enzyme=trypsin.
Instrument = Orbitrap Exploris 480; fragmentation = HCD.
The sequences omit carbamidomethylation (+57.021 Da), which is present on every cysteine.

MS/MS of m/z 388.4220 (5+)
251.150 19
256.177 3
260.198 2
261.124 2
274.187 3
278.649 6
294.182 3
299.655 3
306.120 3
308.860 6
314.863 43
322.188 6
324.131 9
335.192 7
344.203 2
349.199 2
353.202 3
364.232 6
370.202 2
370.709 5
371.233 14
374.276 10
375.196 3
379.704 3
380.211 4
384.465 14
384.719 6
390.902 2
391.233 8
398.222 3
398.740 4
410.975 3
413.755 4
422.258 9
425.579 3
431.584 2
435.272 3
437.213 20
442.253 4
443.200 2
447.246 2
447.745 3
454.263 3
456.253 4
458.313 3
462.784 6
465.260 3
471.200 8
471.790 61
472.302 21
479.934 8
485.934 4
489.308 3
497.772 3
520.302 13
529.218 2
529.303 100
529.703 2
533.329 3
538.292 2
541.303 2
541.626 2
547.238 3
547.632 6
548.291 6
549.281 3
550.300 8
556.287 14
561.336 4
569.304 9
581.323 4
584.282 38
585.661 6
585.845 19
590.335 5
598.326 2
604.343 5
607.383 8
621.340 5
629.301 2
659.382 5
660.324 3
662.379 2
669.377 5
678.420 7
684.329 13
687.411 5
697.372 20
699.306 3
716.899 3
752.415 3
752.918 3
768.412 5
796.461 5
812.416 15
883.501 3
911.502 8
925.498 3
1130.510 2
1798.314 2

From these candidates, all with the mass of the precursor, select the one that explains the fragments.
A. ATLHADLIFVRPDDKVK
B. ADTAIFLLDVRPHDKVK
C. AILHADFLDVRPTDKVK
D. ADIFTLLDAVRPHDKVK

It is C, AILHADFLDVRPTDKVK.

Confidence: 99%
Explained peaks: y3 = 374.276, y4 = 489.308, y6 = 687.411, y6++ = 344.203, y7++ = 422.258, y8++ = 471.790, y8+++ = 314.863, y9++ = 529.303, y9+++ = 353.202, y10++ = 585.845, y10+++ = 390.902, y11++ = 659.382, y12++ = 716.899, y13++ = 752.415, y14+++ = 547.632, b4 = 435.272, b6 = 621.340, b7 = 768.412, b10++ = 548.291, y8-H2O++ = 462.784, y9-H2O++ = 520.302, y14-NH3++ = 812.416, y16-NH3++ = 925.498, internal-LH = 251.150, internal-VR = 256.177, internal-LHA = 322.188, internal-HAD = 324.131, internal-ILH = 364.232, internal-LHAD = 437.213, internal-HADF = 471.200, internal-PTDKV = 541.303, y13++ iso1 = 752.918